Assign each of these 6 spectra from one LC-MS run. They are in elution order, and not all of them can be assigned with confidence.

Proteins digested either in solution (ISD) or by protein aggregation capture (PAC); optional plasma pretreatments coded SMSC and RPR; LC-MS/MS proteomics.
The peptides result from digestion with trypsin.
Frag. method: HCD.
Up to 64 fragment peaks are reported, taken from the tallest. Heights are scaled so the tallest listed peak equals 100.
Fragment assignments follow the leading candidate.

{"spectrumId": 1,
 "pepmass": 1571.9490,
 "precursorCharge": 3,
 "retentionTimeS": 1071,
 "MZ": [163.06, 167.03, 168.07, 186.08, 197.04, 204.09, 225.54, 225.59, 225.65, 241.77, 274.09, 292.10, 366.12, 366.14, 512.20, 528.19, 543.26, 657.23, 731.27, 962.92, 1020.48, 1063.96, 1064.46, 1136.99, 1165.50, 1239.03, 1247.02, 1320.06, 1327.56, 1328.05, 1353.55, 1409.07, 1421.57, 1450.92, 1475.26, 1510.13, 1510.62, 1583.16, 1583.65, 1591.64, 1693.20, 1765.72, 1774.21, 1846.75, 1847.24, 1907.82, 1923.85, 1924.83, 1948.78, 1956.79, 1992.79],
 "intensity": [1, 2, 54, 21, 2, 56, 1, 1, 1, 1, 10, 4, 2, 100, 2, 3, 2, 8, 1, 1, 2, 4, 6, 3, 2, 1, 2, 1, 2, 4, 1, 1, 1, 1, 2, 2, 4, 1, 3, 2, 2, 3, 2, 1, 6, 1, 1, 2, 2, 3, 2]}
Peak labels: no assignments
Proposed sequence: none found

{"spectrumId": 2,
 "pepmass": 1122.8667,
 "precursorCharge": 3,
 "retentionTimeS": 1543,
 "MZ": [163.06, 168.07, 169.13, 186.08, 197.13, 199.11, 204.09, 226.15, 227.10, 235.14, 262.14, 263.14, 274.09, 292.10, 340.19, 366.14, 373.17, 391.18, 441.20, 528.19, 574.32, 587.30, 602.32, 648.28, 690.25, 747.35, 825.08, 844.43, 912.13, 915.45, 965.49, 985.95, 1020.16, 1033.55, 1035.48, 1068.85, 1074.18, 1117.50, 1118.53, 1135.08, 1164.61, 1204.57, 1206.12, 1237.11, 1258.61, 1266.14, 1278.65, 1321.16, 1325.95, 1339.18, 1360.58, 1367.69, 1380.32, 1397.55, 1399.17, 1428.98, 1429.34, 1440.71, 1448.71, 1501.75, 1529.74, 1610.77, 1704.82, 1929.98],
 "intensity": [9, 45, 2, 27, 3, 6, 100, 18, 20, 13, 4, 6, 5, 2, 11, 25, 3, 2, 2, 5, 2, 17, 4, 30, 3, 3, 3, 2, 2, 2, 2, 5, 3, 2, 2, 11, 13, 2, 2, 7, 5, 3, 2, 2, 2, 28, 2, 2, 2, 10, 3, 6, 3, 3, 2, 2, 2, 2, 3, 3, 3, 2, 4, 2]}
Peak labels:
m/z 262.14: y2 +DK
m/z 391.18: y3 +E
m/z 587.30: y5 +PV
m/z 1204.57: y11
m/z 1501.75: y14 +PSI
m/z 1033.55: y19 2+
m/z 263.14: b2 +VY
m/z 602.32: b5 +PEL
m/z 373.17: y3-H2O
m/z 235.14: a2
m/z 574.32: a5
m/z 168.07: HexNAc-2H2O oxonium
m/z 186.08: HexNAc-H2O oxonium
m/z 204.09: HexNAc oxonium
m/z 366.14: HexHexNAc oxonium
m/z 528.19: Hex2HexNAc oxonium
m/z 844.43: Y1 3+
m/z 912.13: Y2 3+
m/z 1020.16: Y4 3+
m/z 1074.18: Y5 3+
m/z 1164.61: Y0 2+
m/z 1266.14: Y1 2+
m/z 1339.18: Y1+Fuc 2+
m/z 1367.69: Y2 2+
m/z 1440.71: Y2+Fuc 2+
m/z 1448.71: Y3 2+
m/z 1529.74: Y4 2+
m/z 1610.77: Y5 2+
m/z 169.13: internal PV-CO
m/z 197.13: internal PV
m/z 199.11: internal PE-CO
m/z 226.15: internal PK
m/z 227.10: internal PE
m/z 340.19: internal PEL
m/z 441.20: internal PVED
Proposed sequence: VYPELPKPSISSN[Glycan:HexNAc2Hex3Fuc1]NSKPVEDK
How sure: 90%
Mods: an N-glycan of composition HexNAc2Hex3Fuc1 on N13 | Matched intensity: 76% | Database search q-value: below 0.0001

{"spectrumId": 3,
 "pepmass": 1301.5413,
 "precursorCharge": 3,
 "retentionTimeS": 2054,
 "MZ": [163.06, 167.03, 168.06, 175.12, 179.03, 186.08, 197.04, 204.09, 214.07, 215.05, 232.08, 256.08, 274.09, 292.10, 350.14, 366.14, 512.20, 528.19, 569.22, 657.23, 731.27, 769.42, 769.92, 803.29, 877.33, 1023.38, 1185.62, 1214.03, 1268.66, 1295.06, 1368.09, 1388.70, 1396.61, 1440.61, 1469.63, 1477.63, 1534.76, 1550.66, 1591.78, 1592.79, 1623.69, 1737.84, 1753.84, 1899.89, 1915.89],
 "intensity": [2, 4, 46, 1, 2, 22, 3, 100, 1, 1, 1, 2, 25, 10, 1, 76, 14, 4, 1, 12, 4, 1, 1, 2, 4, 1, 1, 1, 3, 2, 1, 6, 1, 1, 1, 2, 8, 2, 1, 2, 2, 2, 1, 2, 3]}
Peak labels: no assignments
Proposed sequence: unidentified

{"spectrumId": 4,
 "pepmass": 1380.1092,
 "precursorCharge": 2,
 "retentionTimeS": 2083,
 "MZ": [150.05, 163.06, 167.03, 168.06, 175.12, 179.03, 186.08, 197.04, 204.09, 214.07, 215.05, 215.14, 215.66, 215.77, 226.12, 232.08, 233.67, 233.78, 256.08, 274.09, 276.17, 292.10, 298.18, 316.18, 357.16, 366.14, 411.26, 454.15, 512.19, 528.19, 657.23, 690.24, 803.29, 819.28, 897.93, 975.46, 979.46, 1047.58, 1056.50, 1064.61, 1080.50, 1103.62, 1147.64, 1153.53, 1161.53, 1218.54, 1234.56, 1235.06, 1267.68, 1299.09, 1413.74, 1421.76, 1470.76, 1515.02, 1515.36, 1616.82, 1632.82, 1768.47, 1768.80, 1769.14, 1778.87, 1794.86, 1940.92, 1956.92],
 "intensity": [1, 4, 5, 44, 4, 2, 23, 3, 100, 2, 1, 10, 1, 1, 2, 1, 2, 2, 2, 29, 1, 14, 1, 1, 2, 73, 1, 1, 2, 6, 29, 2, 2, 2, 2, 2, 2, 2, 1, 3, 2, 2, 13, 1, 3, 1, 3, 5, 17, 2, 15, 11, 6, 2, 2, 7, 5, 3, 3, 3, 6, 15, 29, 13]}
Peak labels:
m/z 175.12: y1 +R
m/z 276.17: y2 +T
m/z 215.14: b2 +TL
m/z 316.18: b3 +T
m/z 298.18: b3-H2O
m/z 411.26: b4-H2O
m/z 168.06: HexNAc-2H2O oxonium
m/z 186.08: HexNAc-H2O oxonium
m/z 204.09: HexNAc oxonium
m/z 274.09: NeuAc-H2O oxonium
m/z 292.10: NeuAc oxonium
m/z 366.14: HexHexNAc oxonium
m/z 512.19: HexHexNAcFuc oxonium
m/z 528.19: Hex2HexNAc oxonium
m/z 657.23: HexHexNAcNeuAc oxonium
m/z 897.93: Y4 2+
m/z 1064.61: Y0
m/z 1267.68: Y1
m/z 1413.74: Y1+Fuc
m/z 1470.76: Y2
m/z 1616.82: Y2+Fuc
m/z 1632.82: Y3
m/z 1794.86: Y4
m/z 1956.92: Y5
Proposed sequence: TLTLFN[Glycan:HexNAc3Hex4Fuc1NeuAc1]VTR
How sure: 90%
Mods: an N-glycan of composition HexNAc3Hex4Fuc1NeuAc1 on N6 | Matched intensity: 76% | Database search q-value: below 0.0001

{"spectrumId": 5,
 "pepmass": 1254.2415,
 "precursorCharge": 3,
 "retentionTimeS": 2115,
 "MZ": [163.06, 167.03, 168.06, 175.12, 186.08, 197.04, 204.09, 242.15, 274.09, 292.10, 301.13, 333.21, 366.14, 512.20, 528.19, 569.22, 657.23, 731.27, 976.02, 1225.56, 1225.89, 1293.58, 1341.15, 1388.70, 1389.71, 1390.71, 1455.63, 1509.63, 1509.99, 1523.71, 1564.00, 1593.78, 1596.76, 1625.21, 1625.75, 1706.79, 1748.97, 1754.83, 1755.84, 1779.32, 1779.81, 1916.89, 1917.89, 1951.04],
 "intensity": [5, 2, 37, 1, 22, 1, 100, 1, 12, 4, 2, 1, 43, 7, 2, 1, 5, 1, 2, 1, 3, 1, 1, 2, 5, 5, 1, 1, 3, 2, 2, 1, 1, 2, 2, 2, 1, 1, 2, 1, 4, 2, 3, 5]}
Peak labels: no assignments
Proposed sequence: unassigned

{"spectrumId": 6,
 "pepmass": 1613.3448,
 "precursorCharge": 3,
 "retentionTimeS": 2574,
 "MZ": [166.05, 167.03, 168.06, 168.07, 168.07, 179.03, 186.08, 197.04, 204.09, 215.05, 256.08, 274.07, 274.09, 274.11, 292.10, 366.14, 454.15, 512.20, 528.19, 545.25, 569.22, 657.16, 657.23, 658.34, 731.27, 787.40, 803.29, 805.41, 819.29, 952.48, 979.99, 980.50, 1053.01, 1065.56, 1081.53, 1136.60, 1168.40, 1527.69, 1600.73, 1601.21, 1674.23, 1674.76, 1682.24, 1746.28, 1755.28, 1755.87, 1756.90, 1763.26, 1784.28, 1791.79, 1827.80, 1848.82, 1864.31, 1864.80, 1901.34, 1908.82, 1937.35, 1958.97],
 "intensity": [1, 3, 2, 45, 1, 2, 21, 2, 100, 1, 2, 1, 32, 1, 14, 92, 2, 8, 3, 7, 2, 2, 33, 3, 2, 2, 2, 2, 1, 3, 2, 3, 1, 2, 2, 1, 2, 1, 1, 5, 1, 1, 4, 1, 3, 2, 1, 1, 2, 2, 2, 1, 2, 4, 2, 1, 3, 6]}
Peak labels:
m/z 545.25: y5
m/z 658.34: y6 +L
m/z 805.41: y7 +F
m/z 952.48: y8 +F
m/z 1065.56: y9 +I
m/z 1136.60: y10 +A
m/z 787.40: b8-NH3
m/z 1081.53: b10-NH3
m/z 168.07: HexNAc-2H2O oxonium
m/z 186.08: HexNAc-H2O oxonium
m/z 204.09: HexNAc oxonium
m/z 274.09: NeuAc-H2O oxonium
m/z 292.10: NeuAc oxonium
m/z 366.14: HexHexNAc oxonium
m/z 512.20: HexHexNAcFuc oxonium
m/z 528.19: Hex2HexNAc oxonium
m/z 657.23: HexHexNAcNeuAc oxonium
m/z 979.99: Y1 2+
m/z 1053.01: Y1+Fuc 2+
m/z 1958.97: Y1
m/z 980.50: Y1 2+ isotope
Proposed sequence: YLGN[Glycan:HexNAc6Hex7Fuc1NeuAc2]ATAIFFLPDEGK selected as M+1
How sure: 90%
Mods: an N-glycan of composition HexNAc6Hex7Fuc1NeuAc2 on N4 | Matched intensity: 84% | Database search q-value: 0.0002